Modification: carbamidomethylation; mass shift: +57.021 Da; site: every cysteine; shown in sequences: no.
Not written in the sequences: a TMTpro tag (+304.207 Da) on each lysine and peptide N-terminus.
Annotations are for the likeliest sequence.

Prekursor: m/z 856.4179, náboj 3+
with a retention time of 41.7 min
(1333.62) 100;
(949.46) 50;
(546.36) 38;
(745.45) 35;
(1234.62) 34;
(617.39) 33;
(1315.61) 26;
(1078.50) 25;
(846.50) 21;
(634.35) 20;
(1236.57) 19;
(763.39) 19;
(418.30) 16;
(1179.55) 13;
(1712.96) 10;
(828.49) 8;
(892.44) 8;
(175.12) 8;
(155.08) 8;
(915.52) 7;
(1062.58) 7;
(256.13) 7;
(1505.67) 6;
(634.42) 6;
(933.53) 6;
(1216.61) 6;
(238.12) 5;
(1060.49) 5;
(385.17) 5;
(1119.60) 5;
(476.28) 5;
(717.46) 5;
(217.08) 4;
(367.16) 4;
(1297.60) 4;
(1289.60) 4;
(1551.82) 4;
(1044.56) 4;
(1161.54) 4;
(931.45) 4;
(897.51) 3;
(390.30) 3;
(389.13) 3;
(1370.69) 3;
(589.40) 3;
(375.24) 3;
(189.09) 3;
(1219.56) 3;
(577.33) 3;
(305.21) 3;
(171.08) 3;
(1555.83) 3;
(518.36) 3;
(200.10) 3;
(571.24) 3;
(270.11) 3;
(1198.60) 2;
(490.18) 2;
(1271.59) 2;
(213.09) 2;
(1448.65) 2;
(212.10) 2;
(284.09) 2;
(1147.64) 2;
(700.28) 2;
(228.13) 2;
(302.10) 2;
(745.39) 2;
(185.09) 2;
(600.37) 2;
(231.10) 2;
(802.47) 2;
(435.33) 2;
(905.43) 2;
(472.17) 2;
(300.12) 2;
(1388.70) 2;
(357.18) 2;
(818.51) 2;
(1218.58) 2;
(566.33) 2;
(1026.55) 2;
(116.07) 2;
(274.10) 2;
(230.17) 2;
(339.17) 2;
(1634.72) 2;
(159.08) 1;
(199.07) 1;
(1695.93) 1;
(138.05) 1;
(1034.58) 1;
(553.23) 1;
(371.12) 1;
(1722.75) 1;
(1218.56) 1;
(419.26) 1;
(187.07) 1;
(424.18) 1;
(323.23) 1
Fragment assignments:
m/z 1333.62: y13
m/z 949.46: y9
m/z 546.36: b2
m/z 745.45: b4
m/z 1234.62: b9
m/z 617.39: b3
m/z 1315.61: y13-H2O
m/z 1078.50: y10
m/z 846.50: b5
m/z 634.35: y6
m/z 1236.57: y12
m/z 763.39: y7
m/z 418.30: b1
m/z 1179.55: y11
m/z 828.49: b5-H2O
m/z 892.44: y8
m/z 175.12: y1
m/z 155.08: int(PG)
m/z 915.52: b6-H2O
m/z 1062.58: b7
m/z 256.13: int(PGT)
m/z 1505.67: y15
m/z 933.53: b6
m/z 1216.61: b9-H2O
m/z 238.12: int(PGT-H2O)
m/z 1060.49: y10-H2O
m/z 385.17: int(PGTE)
m/z 1119.60: b8
m/z 476.28: y4
m/z 717.46: a4
m/z 217.08: int(SE)
m/z 1044.56: b7-H2O
m/z 1161.54: y11-H2O
m/z 931.45: y9-H2O
m/z 390.30: a1
m/z 389.13: int(SEGD)
m/z 1370.69: b11-H2O
m/z 589.40: a3
m/z 375.24: y3
m/z 189.09: int(TS)
m/z 577.33: y5
m/z 305.21: whole tag
m/z 171.08: int(TS-H2O)
m/z 518.36: a2
m/z 200.10: int(QA)
m/z 571.24: int(PGTEGE)
m/z 270.11: int(GDP)
m/z 213.09: int(DP)
m/z 1448.65: y14
m/z 284.09: int(EGD-H2O)
m/z 302.10: int(EGD)
m/z 745.39: y7-H2O
m/z 185.09: int(DP-CO)
m/z 600.37: b3-NH3
m/z 231.10: int(TE)
m/z 1388.70: b11
m/z 818.51: a5
m/z 274.10: int(SEG)
m/z 1634.72: y16
m/z 159.08: int(GT)
m/z 199.07: int(SE-H2O)
m/z 1034.58: a7
m/z 1218.56: y12-H2O
m/z 187.07: int(EG)
Candidate: LQAQTSEGDPGTEGEEGTTTVR - confident
Theoretical neutral mass: 2566.2319 Da
Bond coverage: 20 of 21
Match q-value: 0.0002
Organism: Rattus norvegicus
Stretches of unproven order: T20-V21

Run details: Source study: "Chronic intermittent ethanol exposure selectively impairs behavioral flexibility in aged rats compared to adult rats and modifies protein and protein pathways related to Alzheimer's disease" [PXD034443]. Source organism: Rattus norvegicus. The sample: material: hippocampus; time: aged (70 weeks old at start); tmt mix: ethanol gavage and water gavage rats; fraction: 9. The protein sample was treated with trypsin for digestion. MS instrument: Q Exactive HF.